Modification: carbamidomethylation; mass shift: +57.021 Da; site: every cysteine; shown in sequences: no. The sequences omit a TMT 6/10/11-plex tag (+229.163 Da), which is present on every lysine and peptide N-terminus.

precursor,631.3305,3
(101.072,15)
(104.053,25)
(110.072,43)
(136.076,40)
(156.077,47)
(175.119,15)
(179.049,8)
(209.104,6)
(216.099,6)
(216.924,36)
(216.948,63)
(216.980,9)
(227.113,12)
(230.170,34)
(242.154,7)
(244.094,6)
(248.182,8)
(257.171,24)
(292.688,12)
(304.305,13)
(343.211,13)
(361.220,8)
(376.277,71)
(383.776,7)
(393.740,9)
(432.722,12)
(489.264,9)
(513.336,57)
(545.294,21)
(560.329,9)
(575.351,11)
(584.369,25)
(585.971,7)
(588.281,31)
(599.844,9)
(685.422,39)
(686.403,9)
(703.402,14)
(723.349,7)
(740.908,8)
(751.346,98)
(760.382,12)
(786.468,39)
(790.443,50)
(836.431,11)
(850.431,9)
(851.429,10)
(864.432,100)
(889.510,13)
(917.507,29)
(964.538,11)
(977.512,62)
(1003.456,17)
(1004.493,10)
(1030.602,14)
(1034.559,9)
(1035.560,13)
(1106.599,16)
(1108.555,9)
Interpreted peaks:
y1	175.119
y3	361.220
y5	575.351
y7	790.443
y8	889.510
b2	545.294
b4	760.382
y3-H2O	343.211
Imm-Q	101.072
intact tag	230.170
First choice: WESQQDVSQTLVSR
Certainty: probable
Also possible: none in contention
Modified residues: only the fixed ones
Chemical formula: C78[13C]4H131N22[15N]O28
Monoisotopic mass: 1890.9638 Da
Precursor error: +3.1 ppm
Explained intensity: 14%
Bonds covered: 7 of 13
Protein match: Kinesin family member 13B (Kif13b, A0ABK0LK29)
Position in protein: 1481-1494
Taxon: Rattus norvegicus
Apparently also in the isolation window: EDNYIIMTTAHK, charge 3, m/z 632.01; its peaks: y1 376.277, y2 513.336, y3 584.369, b3 588.281, y4 685.422, b4 751.346, y5 786.468, b5 864.432, y6 917.507, b6 977.512, b7 1108.555

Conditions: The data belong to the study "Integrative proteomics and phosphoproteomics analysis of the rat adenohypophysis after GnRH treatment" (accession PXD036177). The specimen is from Rattus norvegicus. Sample details: material: adenohypophysis; multiplexed conditions: negative control and GnRH (gonadorelin) treated. Proteins were cut into peptides with trypsin. The measurements used Q Exactive HF as the mass spectrometer and HCD for fragmentation.